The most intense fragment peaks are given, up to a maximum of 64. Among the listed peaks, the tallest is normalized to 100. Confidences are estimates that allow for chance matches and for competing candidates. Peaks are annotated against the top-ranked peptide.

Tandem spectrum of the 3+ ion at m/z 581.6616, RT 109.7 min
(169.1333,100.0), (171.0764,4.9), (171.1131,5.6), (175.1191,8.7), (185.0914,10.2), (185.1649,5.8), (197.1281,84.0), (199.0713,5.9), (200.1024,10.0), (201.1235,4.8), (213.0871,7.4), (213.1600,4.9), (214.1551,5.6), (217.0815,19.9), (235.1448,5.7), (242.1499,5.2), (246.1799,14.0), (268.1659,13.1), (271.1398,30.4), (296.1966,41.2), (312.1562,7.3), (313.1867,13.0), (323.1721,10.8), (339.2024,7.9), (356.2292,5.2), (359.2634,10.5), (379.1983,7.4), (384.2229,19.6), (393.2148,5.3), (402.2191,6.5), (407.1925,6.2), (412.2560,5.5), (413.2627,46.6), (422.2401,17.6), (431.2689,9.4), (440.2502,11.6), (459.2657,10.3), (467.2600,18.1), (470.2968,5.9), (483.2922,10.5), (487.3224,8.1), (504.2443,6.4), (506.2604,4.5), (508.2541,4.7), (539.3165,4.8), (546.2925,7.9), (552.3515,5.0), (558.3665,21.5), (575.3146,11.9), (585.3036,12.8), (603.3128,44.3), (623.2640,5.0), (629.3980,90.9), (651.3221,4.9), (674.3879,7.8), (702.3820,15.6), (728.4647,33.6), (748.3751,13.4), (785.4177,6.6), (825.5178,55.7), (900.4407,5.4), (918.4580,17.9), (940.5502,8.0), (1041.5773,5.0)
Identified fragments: 246.1799 [y2 +VK], 359.2634 [y3 +L], 487.3224 [y4 +Q], 558.3665 [y5 +A], 629.3980 [y6 +A], 728.4647 [y7 +V], 825.5178 [y8 +P], 413.2627 [y8(2+)], 940.5502 [y9 +D], 197.1281 [b2 +PV], 296.1966 [b3 +V], 546.2925 [b5 +YS], 603.3128 [b6 +G], 702.3820 [b7 +V], 918.4580 [b9 +TD], 470.2968 [y4-NH3], 585.3036 [b6-H2O], 785.4177 [b8-H2O], 900.4407 [b9-H2O], 169.1333 [a2], 575.3146 [a6], 674.3879 [a7], 171.1131 [int VA], 185.0914 [int DP-CO], 185.1649 [int LV-CO], 199.0713 [int TD-H2O], 200.1024 [int AQ], 201.1235 [int VT], 213.0871 [int DP], 213.1600 [int LV], 214.1551 [int QL-CO], 217.0815 [int TD], 242.1499 [int QL], 268.1659 [int PVA], 271.1398 [int AAQ], 312.1562 [int DPV], 313.1867 [int AQL], 339.2024 [int PVAA], 384.2229 [int AAQL], 407.1925 [int VYSG], 412.2560 [int AQLV], 467.2600 [int PVAAQ]
Proposed peptide: PVVYSGVTDPVAAQLVK (99%)
PTMs: none | Molecular formula: C80H131N19O24 | Matched intensity: 84% | Cleavages seen: 13 of 16 | Protein: ABC transporter, periplasmic substrate-binding protein (Rmet_1211, Q1LP29) | Organism: Cupriavidus metallidurans | Cleavage: one end was not made by the enzyme

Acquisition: The sample derives from Cupriavidus metallidurans CH34. Conditions of this sample: medium: Tris-buffered mineral salt medium with sodium gluconate. The digesting enzyme was trypsin. Peptides were fragmented with HCD and the spectra were recorded on Orbitrap Exploris 480.